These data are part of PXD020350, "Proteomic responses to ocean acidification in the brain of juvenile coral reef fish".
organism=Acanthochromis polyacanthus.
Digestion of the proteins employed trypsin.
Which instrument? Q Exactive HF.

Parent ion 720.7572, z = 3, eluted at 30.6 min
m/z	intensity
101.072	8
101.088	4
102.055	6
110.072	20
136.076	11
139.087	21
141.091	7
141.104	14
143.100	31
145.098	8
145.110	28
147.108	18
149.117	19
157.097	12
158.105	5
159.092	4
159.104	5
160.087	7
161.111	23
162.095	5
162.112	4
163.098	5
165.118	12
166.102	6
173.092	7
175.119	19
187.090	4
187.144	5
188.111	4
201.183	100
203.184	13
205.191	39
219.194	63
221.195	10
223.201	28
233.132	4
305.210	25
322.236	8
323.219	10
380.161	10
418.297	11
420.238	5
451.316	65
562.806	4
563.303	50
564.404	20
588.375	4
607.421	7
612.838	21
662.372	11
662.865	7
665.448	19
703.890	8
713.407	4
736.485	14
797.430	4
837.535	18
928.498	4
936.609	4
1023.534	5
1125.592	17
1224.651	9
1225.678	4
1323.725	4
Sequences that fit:
1) (itraq8)-FRGPFTDVVTATLK(itraq8) [very strong]
PTMs: an iTRAQ 8-plex tag on the N-terminus and an iTRAQ 8-plex tag on K14 | Chemical formula: C86[13C]14H162N24[15N]2O26 | Precursor error: -3.1 ppm | Share of listed intensity explained: 30% | Backbone bonds with an ion: 7 of 13 | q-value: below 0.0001 | Protein's organism: Acanthochromis polyacanthus | Neutral mass: 2159.250 Da | Order not fixed by the main ion series: F1-D7
Fragment assignments: {"451.316": "y1", "564.404": "y2", "665.448": "y3", "736.485": "y4", "837.535": "y5", "936.609": "y6", "1125.592": "b7", "563.303": "b7^2", "1224.651": "b8", "612.838": "b8^2", "1323.725": "b9", "662.372": "b9^2", "703.890": "b10-H2O^2", "305.210": "intact tag"}